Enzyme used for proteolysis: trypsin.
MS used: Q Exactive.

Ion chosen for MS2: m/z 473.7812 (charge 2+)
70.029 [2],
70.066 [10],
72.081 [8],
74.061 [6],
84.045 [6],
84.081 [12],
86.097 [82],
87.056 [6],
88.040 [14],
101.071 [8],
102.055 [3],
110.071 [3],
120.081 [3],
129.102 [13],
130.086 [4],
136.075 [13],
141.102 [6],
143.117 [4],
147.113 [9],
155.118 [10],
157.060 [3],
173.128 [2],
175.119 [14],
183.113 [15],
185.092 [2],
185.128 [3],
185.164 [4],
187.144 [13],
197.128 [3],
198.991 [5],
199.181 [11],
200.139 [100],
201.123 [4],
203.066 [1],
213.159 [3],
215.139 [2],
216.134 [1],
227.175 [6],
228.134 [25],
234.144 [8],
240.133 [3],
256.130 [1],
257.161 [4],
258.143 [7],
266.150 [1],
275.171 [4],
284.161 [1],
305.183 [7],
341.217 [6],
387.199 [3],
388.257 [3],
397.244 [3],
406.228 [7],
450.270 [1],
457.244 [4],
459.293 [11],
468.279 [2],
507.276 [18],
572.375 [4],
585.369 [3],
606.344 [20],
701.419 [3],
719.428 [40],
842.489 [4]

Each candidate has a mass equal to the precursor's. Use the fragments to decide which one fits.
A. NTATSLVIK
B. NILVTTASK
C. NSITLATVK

Selected: B, NILVTTASK. Matched ions (b and y): 1 for A, 9 for B and 1 for C.

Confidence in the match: confident, 99%
Fragment annotation: y1 at 147.113 | y2 at 234.144 | y3 at 305.183 | y4 at 406.228 | y5 at 507.276 | y6 at 606.344 | y7 at 719.428 | b2 at 228.134 | b3 at 341.217 | y1-H2O at 129.102 | y1-NH3 at 130.086 | y2-H2O at 216.134 | y7-H2O at 701.419 | a1 at 87.056 | a2 at 200.139 | internal-VT-CO at 173.128 | internal-VT-H2O at 183.113 | internal-LV-CO at 185.164 | internal-IL-CO at 199.181 | internal-VT at 201.123 | internal-LV at 213.159 | internal-IL at 227.175 | imm. V at 72.081 | imm. T at 74.061 | imm. K-NH3 at 84.081 | imm. L/I at 86.097